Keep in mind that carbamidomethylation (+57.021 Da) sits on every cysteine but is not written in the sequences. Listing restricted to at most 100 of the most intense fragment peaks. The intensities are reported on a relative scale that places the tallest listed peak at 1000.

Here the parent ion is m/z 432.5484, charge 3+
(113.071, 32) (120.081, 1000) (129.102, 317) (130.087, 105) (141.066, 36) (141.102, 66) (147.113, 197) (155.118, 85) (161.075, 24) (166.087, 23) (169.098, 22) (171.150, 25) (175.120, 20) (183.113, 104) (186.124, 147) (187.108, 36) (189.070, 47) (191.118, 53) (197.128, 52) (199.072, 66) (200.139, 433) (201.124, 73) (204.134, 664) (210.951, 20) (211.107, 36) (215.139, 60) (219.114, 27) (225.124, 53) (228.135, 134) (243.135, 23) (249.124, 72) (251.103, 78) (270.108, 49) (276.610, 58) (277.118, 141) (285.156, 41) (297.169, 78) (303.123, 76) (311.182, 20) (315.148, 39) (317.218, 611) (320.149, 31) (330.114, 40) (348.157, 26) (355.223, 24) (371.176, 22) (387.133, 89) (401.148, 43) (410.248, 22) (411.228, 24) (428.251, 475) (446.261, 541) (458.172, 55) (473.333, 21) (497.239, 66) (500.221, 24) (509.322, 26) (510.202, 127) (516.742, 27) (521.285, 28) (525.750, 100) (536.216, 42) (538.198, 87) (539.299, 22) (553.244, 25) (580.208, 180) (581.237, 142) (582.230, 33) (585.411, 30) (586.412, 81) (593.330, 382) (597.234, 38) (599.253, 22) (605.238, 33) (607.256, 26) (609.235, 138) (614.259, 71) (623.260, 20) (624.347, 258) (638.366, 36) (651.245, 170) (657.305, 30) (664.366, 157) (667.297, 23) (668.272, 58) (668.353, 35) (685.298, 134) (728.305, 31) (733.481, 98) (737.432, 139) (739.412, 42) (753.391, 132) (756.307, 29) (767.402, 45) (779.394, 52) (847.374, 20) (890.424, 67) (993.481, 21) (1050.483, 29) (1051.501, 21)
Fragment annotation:
147.113  y1
204.134  y2
317.218  y3
446.261  y4
593.330  y5
297.169  y5^2
664.366  y6
779.394  y7
228.135  b2
285.156  b3
129.102  y1-H2O
130.087  y1-NH3
186.124  y2-H2O
187.108  y2-NH3
428.251  y4-H2O
993.481  y9-H2O
497.239  y9-H2O^2
525.750  y10-H2O^2
211.107  b2-NH3
500.221  b5-NH3
614.259  b6-H2O
685.298  b7-H2O
200.139  a2
161.075  GM-CO internal
189.070  GM internal
191.118  AF-CO internal
215.139  EL-CO internal
219.114  AF internal
225.124  EL-H2O internal
243.135  EL internal
249.124  FE-CO internal
277.118  FE internal
348.157  AFE internal
120.081  F immonium
Ranking:
- NLGMTDAFELGK 99%
Mods: none
Theoretical neutral mass: 1294.6227 Da
Intensity explained: 63%
Backbone bonds with an ion: 9 of 11
Protein match: Serpin B6 (SERPINB6, P35237)
Residues: 288-299

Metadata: The sample was prepared from Homo sapiens. The digesting enzyme was trypsin. Peptides were fragmented with HCD.